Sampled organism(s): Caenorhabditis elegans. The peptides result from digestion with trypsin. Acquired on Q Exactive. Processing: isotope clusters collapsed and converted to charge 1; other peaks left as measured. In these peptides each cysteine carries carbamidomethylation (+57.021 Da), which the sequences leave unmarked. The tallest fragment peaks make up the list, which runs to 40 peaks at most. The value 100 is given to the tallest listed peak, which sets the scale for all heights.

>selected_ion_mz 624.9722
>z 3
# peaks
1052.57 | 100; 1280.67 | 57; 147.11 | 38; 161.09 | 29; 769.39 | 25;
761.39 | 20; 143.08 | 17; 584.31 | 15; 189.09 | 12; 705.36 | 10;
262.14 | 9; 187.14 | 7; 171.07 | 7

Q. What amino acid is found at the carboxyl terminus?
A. It is lysine (K).

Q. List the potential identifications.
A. STM[Oxidation]QELN[Deamidated]SRLASYLDK [strong]

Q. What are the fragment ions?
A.
y1 147.11
y2 262.14
y9 1052.57
y10++ 584.31
y11 1280.67
y12++ 705.36
y13++ 769.39
b2 189.09
b2-H2O 171.07
a2 161.09

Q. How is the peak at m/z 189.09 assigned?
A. m/z 189.09 is assigned as b2, that is, the first 2 residues (ST), charge 1+.

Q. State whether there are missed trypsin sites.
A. Cleavage was missed after R9, for a total of 1.